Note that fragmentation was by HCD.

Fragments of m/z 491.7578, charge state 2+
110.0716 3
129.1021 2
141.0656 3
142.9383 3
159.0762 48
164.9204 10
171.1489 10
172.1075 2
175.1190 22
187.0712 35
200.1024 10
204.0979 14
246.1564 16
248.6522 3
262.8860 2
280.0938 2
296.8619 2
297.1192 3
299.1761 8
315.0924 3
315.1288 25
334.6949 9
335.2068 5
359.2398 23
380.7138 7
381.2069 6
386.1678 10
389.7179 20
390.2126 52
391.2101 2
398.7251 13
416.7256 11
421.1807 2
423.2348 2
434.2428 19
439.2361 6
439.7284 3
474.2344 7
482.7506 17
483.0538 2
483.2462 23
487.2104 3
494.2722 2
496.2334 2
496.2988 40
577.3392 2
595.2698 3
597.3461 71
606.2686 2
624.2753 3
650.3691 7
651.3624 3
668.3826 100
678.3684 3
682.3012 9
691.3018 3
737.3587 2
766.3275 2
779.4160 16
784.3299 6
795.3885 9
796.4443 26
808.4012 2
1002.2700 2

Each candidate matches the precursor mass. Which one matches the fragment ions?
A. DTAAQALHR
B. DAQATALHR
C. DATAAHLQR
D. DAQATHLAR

D. b and y ions matched: 6 for A, 15 for B, 6 for C and 19 for D.

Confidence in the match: 0.99
Peak annotations: {"110.0716": "Imm-H", "159.0762": "a2+", "172.1075": "int(AQ-CO)", "175.1190": "y1+", "187.0712": "b2+", "200.1024": "int(AQ)", "246.1564": "y2+", "248.6522": "y4++", "297.1192": "b3-H2O+", "299.1761": "y5++", "315.1288": "b3+", "334.6949": "y6++", "359.2398": "y3+", "386.1678": "b4+", "389.7179": "y7-H2O++", "390.2126": "y7-NH3++", "398.7251": "y7++", "423.2348": "int(ATHL)", "434.2428": "y8++", "482.7506": "precursor-H2O++", "483.2462": "precursor-NH3++", "487.2104": "b5+", "496.2988": "y4+", "597.3461": "y5+", "606.2686": "b6-H2O+", "624.2753": "b6+", "650.3691": "y6-H2O+", "651.3624": "y6-NH3+", "668.3826": "y6+", "737.3587": "b7+", "779.4160": "y7-NH3+", "796.4443": "y7+", "808.4012": "b8+"}